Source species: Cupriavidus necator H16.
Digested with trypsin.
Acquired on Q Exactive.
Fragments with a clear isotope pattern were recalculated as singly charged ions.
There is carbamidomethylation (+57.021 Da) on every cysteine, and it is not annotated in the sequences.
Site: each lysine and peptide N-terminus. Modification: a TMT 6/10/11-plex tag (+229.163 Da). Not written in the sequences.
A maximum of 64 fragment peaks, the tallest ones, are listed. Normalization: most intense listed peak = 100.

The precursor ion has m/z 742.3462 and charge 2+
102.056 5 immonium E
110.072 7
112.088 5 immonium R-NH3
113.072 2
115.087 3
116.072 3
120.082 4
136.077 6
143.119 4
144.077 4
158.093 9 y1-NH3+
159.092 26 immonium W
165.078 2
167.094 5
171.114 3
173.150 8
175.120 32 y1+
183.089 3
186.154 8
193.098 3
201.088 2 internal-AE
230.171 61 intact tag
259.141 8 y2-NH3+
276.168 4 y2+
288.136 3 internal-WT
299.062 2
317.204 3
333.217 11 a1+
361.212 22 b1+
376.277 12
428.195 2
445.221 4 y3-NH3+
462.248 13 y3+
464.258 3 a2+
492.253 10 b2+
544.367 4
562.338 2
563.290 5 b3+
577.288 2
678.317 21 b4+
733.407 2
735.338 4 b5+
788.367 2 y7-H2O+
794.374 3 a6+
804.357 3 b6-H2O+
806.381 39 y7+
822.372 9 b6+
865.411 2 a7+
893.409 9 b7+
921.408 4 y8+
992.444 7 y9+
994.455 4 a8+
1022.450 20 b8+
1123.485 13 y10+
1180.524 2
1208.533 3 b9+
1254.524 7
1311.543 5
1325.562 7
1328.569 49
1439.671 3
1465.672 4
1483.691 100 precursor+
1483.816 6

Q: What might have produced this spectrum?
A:
- MMADGSAEWTR: 99%

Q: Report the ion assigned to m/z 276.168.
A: Identity of m/z 276.168: y2+ - the last 2 residues (TR), charge 1+.